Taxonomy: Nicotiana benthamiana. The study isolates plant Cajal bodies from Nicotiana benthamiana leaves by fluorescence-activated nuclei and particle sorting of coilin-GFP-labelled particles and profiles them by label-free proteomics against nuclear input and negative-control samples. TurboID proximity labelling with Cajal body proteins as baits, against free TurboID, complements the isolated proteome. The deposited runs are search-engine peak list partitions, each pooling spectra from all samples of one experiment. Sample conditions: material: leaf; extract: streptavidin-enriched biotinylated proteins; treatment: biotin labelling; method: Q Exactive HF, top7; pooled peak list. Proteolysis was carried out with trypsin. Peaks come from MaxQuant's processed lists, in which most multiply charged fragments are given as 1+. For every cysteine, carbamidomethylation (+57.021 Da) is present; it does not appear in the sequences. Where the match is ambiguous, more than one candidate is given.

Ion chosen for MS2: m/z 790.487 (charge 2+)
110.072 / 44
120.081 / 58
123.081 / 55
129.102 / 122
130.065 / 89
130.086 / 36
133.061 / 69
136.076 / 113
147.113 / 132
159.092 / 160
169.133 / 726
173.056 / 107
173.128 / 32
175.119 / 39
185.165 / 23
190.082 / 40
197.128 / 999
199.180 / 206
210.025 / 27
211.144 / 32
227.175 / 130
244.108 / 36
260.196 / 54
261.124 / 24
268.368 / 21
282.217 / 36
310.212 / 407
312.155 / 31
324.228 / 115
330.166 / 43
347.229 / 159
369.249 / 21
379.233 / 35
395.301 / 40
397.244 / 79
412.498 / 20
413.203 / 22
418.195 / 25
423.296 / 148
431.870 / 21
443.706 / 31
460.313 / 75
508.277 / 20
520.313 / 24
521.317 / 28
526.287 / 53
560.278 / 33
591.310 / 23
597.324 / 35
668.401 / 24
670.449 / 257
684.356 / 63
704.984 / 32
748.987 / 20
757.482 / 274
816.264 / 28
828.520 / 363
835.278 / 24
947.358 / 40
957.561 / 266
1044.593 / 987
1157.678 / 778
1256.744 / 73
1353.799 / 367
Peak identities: 147.11 [y1 +K]; 260.20 [y2 +L]; 347.23 [y3 +S]; 460.31 [y4 +I]; 670.45 [y6 +PI]; 757.48 [y7 +S]; 828.52 [y8 +A]; 957.56 [y9 +E]; 1044.59 [y10 +S]; 1157.68 [y11 +I]; 1256.74 [y12 +V]; 1353.80 [y13 +P]; 227.18 [b2 +LL]; 324.23 [b3 +P]; 423.30 [b4 +V]; 129.10 [y1-H2O]; 130.09 [y1-NH3]; 668.40 [y13-H2O++]; 199.18 [a2]; 395.30 [a4]; 169.13 [internal PV-CO]; 197.13 [internal PV]; 211.14 [internal LP]; 310.21 [internal LPV]; 312.16 [internal ISE-H2O]; 330.17 [internal ISE]; 397.24 [internal PVIS]; 526.29 [internal PVISE]; 597.32 [internal PVISEA]
Match: LLPVISEASPIISLK
Certainty: very high
Modifications: none
Share of listed intensity explained: 83%
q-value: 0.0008
Residues the ladder does not order: P10-I11